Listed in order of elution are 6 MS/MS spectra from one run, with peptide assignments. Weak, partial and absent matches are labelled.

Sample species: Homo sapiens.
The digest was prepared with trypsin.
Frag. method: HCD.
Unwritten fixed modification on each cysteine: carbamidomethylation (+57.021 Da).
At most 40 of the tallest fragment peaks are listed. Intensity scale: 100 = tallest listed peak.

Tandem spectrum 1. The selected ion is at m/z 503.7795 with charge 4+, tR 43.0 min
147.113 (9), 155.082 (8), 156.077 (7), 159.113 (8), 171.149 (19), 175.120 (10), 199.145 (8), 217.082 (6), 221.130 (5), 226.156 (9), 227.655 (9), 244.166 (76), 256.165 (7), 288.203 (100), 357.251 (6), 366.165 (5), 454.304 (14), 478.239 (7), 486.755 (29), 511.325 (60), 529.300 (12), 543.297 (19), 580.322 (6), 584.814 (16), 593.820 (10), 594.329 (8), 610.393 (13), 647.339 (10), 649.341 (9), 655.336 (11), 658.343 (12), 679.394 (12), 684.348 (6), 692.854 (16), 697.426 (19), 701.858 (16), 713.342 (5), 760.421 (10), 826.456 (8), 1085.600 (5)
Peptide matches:
  KLHIN[Deamidated]HNNLTESVGPLPK, 0.35
  KLHINHN[Deamidated]NLTESVGPLPK, 0.30
  KLHINHNN[Deamidated]LTESVGPLPK, 0.30
Too few site-determining ions to place the modification firmly.
Species: Homo sapiens
Labelled peaks (first sequence): 244.166 [y2] | 511.325 [y5] | 486.755 [b8^2] | 543.297 [b9^2] | 697.426 [y7] | 701.858 [b12^2] | 692.854 [b12-18^2] | 584.814 [b10-18^2] | 454.304 [y4] | 610.393 [y6] | 658.343 [b11^2] | 593.820 [b10^2] | 226.156 [y2-18] | 227.655 [y4^2] | 147.113 [y1] | 649.341 [b11-18^2] | 155.082 [int. GP] | 478.239 [b8-17^2] | 256.165 [y5^2] | 357.251 [y3] | 217.082 [int. ES]

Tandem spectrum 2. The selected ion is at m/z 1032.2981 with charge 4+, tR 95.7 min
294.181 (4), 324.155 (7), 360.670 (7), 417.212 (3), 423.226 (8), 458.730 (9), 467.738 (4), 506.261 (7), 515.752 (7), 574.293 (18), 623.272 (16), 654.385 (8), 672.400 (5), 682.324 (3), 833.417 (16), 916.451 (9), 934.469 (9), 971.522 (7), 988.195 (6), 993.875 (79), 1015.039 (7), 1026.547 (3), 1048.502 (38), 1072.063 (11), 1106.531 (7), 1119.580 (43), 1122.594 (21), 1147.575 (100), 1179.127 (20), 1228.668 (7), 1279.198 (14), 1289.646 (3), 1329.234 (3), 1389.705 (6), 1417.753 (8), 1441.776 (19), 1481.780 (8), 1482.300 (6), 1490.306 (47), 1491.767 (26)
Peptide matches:
  RSN[Deamidated]YTPITNVPPEVTVLTNSPVELREPNVLICFIDK, 0.90
Explained intensity: 86%
Species: Homo sapiens
Order not fixed by the main ion series: R1-T5, P12-V14, P21-I31, C32-K36
Labelled peaks: 1147.575 [b10] | 993.875 [y26^3] | 1490.306 [y26^2] | 1119.580 [a10] | 1048.502 [b9] | 1122.594 [y19^2] | 1179.127 [y20^2] | 1441.776 [y25^2] | 574.293 [b10^2] | 833.417 [b7] | 623.272 [b5] | 1279.198 [y22^2] | 1072.063 [y18^2] | 916.451 [b8-18] | 458.730 [b8-18^2] | 934.469 [b8] | 423.226 [int. VPPE] | 1481.780 [y26-17^2] | 324.155 [int. PPE] | 515.752 [b9-18^2] | 971.522 [y16^2] | 1228.668 [y21^2] | 360.670 [b6^2] | 1015.039 [y17^2] | 294.181 [int. VPP] | 467.738 [b8^2] | 417.212 [b7^2] | 682.324 [y5]

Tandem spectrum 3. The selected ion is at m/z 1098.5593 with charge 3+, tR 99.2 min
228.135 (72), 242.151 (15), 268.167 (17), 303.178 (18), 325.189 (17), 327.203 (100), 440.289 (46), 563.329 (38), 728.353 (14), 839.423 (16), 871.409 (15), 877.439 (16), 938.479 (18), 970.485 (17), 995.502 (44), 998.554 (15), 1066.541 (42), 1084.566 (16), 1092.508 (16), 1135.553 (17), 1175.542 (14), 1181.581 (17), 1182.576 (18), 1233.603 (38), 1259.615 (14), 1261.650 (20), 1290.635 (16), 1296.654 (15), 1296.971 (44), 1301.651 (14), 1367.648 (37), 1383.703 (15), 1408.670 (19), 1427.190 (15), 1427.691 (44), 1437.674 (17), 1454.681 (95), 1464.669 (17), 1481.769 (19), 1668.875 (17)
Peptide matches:
  NLVLPGIGSFTIIDGNQVSGEDAGNNFFLQR picked at isotope +1, 0.85
Explained intensity: 62%
Species: Homo sapiens
Order not fixed by the main ion series: N1-L2, P5-F10, T11-V18, G20-E21, N25-F27, F28-L29, Q30-R31
Labelled peaks: 327.203 [b3] | 1454.681 [y13] | 228.135 [b2] | 440.289 [b4] | 995.502 [y8] | 1427.691 [y27^2+i] | 1066.541 [y9] | 563.329 [y4] | 1367.648 [y12] | 938.479 [y7] | 303.178 [y2] | 1182.576 [y10+i] | 325.189 [int. PGIG] | 268.167 [int. LPG] | 1181.581 [y10] | 1427.190 [y27^2] | 998.554 [b10] | 242.151 [int. LQ]

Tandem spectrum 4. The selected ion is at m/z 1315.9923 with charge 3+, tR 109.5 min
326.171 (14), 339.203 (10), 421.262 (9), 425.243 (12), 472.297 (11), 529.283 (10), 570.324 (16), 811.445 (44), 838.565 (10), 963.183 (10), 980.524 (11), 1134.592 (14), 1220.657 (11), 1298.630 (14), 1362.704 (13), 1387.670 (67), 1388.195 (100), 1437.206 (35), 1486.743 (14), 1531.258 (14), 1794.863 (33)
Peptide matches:
  DLPVSINFWVPVELNQEAVWMDVEVSHPQNPSLR picked at isotope +1, 0.55
Labelled peaks: 1387.670 [y24^2] | 811.445 [y7] | 1437.206 [y25^2] | 1794.863 [y15] | 326.171 [b3] | 1134.592 [y10] | 1362.704 [y12] | 425.243 [b4]

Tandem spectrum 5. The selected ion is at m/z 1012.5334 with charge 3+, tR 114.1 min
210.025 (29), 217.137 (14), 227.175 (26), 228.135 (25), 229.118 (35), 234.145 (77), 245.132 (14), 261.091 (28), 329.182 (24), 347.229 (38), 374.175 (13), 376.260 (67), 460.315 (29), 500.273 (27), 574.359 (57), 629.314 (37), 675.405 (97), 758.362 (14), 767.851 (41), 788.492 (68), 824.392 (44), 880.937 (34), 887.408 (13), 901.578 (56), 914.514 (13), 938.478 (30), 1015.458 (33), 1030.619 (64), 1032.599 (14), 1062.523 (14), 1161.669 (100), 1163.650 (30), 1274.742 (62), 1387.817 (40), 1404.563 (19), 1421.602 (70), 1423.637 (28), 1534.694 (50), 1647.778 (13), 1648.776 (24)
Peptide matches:
  IDVTAEEEQYQDLLLIMELLTNLLSK picked at isotope +1, 0.90
Explained intensity: 76%
Species: Homo sapiens
Order not fixed by the main ion series: I1-D2, V3-A5, Y10-D12, S25-K26
Labelled peaks: 1161.669 [y10] | 675.405 [y6] | 234.145 [y2] | 1421.602 [b12] | 788.492 [y7] | 1030.619 [y9] | 1274.742 [y11] | 574.359 [y5] | 901.578 [y8] | 1534.694 [b13] | 1387.817 [y12] | 347.229 [y3] | 629.314 [b6] | 229.118 [b2] | 1015.458 [b9] | 460.315 [y4] | 261.091 [int. ME] | 500.273 [b5] | 227.175 [int. LL] | 228.135 [int. NL] | 329.182 [int. LTN] | 1648.776 [b14+i] | 758.362 [b7] | 217.137 [int. IM-28] | 245.132 [int. IM] | 887.408 [b8] | 374.175 [int. IME] | 1647.778 [b14]

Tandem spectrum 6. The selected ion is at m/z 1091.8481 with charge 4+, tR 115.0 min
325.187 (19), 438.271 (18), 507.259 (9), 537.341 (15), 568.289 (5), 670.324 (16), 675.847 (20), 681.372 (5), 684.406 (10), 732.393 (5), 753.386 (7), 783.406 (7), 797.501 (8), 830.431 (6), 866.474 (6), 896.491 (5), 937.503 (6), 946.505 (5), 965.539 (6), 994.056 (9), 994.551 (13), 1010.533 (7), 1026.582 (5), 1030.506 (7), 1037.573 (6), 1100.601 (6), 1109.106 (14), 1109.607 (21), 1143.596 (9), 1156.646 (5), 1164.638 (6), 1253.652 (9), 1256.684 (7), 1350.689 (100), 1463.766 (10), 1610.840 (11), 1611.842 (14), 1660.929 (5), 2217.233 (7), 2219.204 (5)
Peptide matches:
  ETPFELIEALLKYIETLNVPGAVLVFLPGWNLIYTMQK picked at isotope +1, 0.90
Explained intensity: 77%
Species: Homo sapiens
Order not fixed by the main ion series: E1-I7, E8-A9, K12-I14, E15-V19, P20-V25, P28-W30, T35-K38
Labelled peaks: 1350.689 [y11] | 1109.607 [b19^2+i] | 675.847 [y11^2] | 325.187 [int. VPGA] | 438.271 [int. PGAVL] | 670.324 [y5] | 537.341 [int. PGAVLV] | 1611.842 [y13+i] | 1109.106 [b19^2] | 1610.840 [y13] | 1463.766 [y12] | 1143.596 [b10] | 507.259 [y4] | 1030.506 [b9] | 783.406 [y6] | 1256.684 [b11] | 1010.533 [y8] | 937.503 [b16-17^2] | 1100.601 [b19-17^2] | 830.431 [b7] | 896.491 [y7] | 681.372 [int. PGWNLI] | 568.289 [int. PGWNL] | 1660.929 [b14] | 732.393 [y12^2]